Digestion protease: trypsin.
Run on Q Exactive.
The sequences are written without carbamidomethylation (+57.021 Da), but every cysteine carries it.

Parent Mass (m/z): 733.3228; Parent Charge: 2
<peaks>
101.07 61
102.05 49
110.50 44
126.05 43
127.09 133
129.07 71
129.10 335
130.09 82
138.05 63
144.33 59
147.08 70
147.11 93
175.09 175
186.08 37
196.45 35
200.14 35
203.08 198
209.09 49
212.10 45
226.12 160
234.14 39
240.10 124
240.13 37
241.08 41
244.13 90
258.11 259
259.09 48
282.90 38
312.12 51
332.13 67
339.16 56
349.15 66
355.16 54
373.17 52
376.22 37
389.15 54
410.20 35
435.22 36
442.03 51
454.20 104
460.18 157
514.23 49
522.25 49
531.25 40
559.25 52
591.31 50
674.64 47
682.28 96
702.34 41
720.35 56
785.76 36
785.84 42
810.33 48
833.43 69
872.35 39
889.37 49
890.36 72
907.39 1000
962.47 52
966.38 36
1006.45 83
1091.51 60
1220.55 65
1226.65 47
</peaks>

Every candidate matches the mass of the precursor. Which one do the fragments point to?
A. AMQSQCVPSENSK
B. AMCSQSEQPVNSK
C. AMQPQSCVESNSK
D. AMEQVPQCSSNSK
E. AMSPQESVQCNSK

D; AMEQVPQCSSNSK.

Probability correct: 99%
Interpreted peaks: 907.39 [y8], 129.10 [y1-H2O], 258.11 [EQ internal], 203.08 [b2], 175.09 [a2], 226.12 [PQ internal], 460.18 [b4], 240.10 [EQ-H2O internal], 454.20 [y8^2+], 682.28 [y6], 147.11 [y1], 1006.45 [y9], 130.09 [y1-NH3], 890.36 [y8-NH3], 332.13 [b3], 101.07 [Q immonium], 389.15 [MEQ internal], 559.25 [b5], 522.25 [y5], 889.37 [y8-H2O], 102.05 [E immonium], 810.33 [y7], 531.25 [a5], 234.14 [y2], 435.22 [y4]